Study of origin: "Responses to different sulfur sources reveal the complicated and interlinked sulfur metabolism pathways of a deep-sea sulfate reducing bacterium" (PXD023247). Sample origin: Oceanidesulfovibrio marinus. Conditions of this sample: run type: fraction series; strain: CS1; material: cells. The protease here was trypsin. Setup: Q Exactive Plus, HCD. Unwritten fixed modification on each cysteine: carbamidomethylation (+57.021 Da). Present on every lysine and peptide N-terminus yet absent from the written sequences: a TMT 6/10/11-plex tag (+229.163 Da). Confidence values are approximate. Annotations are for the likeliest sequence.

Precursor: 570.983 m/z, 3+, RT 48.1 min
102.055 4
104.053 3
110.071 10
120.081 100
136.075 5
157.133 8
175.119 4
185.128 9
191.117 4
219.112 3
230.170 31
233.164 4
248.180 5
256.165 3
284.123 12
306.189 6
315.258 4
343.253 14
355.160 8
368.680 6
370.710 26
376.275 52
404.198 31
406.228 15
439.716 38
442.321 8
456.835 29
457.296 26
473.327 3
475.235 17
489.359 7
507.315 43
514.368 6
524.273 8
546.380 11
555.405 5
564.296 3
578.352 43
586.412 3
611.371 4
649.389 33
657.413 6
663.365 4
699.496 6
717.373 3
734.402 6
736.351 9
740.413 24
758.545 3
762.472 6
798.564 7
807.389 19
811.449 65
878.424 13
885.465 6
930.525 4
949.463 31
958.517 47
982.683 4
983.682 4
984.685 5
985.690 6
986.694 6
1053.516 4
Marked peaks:
y1: 376.275
y2: 507.315
y3: 578.352
y4: 649.389
y5: 762.472
b2: 524.273
b4: 736.351
b5: 807.389
b6: 878.424
b7: 949.463
b7-CH4SO: 885.465
int AAL: 256.165
int PDA: 284.123
int PDAA: 355.160
imm(M): 104.053
imm(F): 120.081
tag ion: 230.170
Sequence: M(+15.99)FPDAAALAAMK
Confidence in the match: confident, 99%
Molecular formula: C71[13C]8H129N15[15N]2O20S2; Bonds covered: 9 of 11; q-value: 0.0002